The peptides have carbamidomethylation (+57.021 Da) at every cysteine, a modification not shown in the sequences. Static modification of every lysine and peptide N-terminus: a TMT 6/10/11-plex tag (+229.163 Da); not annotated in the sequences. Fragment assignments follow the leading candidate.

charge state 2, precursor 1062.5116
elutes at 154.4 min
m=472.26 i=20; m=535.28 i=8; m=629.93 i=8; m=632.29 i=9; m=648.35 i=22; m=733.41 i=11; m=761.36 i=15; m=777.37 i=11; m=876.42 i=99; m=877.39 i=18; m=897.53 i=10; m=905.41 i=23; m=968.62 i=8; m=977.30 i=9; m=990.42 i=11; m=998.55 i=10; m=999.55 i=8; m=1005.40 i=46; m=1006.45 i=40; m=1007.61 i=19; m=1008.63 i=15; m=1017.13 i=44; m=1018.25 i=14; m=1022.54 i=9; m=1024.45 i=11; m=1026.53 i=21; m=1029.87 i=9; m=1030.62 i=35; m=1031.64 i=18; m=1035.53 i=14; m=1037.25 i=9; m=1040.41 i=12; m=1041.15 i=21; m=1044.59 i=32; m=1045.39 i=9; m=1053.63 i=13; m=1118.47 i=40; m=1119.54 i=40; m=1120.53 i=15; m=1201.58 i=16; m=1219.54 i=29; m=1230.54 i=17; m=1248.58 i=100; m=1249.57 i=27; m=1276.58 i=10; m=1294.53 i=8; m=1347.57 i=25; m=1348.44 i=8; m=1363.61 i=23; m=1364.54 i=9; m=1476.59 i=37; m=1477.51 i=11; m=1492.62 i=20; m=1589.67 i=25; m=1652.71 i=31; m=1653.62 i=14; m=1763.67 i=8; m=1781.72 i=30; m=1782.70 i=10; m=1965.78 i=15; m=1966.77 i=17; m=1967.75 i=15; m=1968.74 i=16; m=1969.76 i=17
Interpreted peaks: 472.26 = b2; 535.28 = y4; 632.29 = b3; 648.35 = y5; 733.41 = a4; 761.36 = b4; 777.37 = y6; 876.42 = b5; 877.39 = b5 iso1; 905.41 = y8; 1005.40 = b6; 1006.45 = y9; 1007.61 = y9 iso1; 1053.63 = p-H2O 2+; 1118.47 = b7; 1119.54 = y10; 1120.53 = y10 iso1; 1201.58 = b8-H2O; 1219.54 = b8; 1230.54 = y11-H2O; 1248.58 = y11; 1249.57 = y11 iso1; 1276.58 = b9; 1347.57 = b10; 1348.44 = b10 iso1; 1363.61 = y12; 1364.54 = y12 iso1; 1476.59 = b11; 1477.51 = b11 iso1; 1492.62 = y13; 1589.67 = b12; 1652.71 = y14; 1653.62 = y14 iso1; 1763.67 = y15-H2O; 1781.72 = y15; 1782.70 = y15 iso1
Suggested sequence: LECEDELTGAEISCLR
Posterior probability: 99%
PTMs: only the fixed ones | Theoretical neutral mass: 2123.0078 Da | Precursor error: +0.4 ppm | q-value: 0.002 | Observed mass: 2123.009 Da | Stretches of unproven order: S13-R16

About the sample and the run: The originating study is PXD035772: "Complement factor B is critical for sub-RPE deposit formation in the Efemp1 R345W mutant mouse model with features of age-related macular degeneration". The sample under study is from Mus musculus. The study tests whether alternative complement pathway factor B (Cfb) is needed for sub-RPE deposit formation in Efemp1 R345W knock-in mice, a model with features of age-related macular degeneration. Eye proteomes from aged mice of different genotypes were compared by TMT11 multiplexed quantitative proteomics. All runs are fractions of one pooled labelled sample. Peptides were generated by digestion with trypsin. MS/MS on Orbitrap Fusion Lumos, fragmentation by CID. Low-resolution MS/MS; allow 0.5 m/z on fragment masses.